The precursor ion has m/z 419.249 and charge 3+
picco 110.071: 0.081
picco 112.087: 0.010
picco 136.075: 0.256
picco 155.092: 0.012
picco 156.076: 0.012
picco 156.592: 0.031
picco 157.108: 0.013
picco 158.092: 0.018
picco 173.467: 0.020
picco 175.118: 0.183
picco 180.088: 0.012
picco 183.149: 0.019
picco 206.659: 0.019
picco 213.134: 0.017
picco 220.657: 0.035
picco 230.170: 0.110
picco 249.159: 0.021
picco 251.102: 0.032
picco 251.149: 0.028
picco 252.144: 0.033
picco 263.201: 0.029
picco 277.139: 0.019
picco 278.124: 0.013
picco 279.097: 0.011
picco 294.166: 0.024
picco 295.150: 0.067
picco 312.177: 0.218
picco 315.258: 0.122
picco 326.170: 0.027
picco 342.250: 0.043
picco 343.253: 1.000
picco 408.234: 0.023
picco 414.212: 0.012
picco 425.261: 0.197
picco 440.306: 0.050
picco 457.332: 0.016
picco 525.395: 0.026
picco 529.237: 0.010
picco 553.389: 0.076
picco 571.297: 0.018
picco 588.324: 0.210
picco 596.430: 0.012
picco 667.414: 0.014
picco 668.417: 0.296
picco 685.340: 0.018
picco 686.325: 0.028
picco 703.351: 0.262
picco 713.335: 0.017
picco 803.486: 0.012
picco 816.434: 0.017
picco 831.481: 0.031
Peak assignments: 175.118 y1 +R; 312.177 y2 +H; 156.592 y2++; 425.261 y3 +L; 213.134 y3++; 588.324 y4 +Y; 703.351 y5 +D; 816.434 y6 +I; 343.253 b1 +[TMT6plex]-L; 440.306 b2 +P; 553.389 b3 +I; 668.417 b4 +D; 831.481 b5 +Y; 157.108 y1-H2O; 158.092 y1-NH3; 294.166 y2-H2O; 295.150 y2-NH3; 408.234 y3-NH3; 571.297 y4-NH3; 685.340 y5-H2O; 686.325 y5-NH3; 315.258 a1; 525.395 a3; 803.486 a5; 251.102 DY-CO internal; 251.149 LH internal; 279.097 DY internal; 326.170 PID internal; 414.212 YLH internal; 529.237 DYLH internal; 110.071 H immonium; 112.087 R-NH3 immonium; 136.075 Y immonium; 230.170 intact tag
Best candidate: [TMT6plex]-LPIDYLHR
Assignment confidence: very strong
PTMs: a TMT 6/10/11-plex tag on the N-terminus; Theoretical neutral mass: 1254.7287 Da; Explained intensity: 91%; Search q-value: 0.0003; Measured neutral mass: 1254.725 Da; Order not shown by the fragments: none

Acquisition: The origin of the sample is Thermochaetoides thermophila. Recorded for this sample: strain: CGMCC 3.17990; material: mycelium; medium: CCM medium; time: 3 days growth; temperature: 30, 50 and 55 °C mixed in one TMT set; fraction: 1. The peptides come from proteins digested with trypsin. MS2 spectra: HCD, acquired on Q Exactive Plus.